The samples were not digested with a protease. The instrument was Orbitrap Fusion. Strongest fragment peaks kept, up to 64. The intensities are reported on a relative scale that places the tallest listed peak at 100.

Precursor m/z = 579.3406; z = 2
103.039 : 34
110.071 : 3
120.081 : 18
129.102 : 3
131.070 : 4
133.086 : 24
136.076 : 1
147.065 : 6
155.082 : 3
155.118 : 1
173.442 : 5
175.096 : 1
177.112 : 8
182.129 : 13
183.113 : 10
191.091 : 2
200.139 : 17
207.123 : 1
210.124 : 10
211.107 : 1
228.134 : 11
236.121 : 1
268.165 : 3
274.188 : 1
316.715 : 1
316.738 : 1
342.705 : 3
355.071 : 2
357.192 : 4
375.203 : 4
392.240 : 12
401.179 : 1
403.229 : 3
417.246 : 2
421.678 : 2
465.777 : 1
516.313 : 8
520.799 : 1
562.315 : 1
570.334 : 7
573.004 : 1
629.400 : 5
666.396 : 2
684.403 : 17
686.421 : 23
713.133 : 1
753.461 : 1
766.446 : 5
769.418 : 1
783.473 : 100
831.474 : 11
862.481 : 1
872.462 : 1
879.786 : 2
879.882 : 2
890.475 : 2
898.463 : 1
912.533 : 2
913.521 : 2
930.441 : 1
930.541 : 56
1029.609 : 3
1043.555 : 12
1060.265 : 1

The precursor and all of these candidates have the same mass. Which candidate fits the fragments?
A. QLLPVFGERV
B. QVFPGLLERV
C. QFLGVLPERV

(B)
For the b and y ions, the match counts are 4 for A, 13 for B and 4 for C.

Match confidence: 99%
Interpreted peaks: 120.081 [immonium F], 155.082 [internal PG], 200.139 [a2], 210.124 [b2-18], 211.107 [b2-17], 228.134 [b2], 268.165 [internal PGL], 274.188 [y2], 357.192 [b3-18], 375.203 [b3], 392.240 [y7(2+)], 403.229 [y3], 465.777 [y8(2+)], 516.313 [y4], 520.799 [b9(2+)], 570.334 [precursor-18(2+)], 629.400 [y5], 666.396 [internal PGLLER], 686.421 [y6], 766.446 [y7-17], 783.473 [y7], 912.533 [y8-18], 913.521 [y8-17], 930.541 [y8], 1029.609 [y9]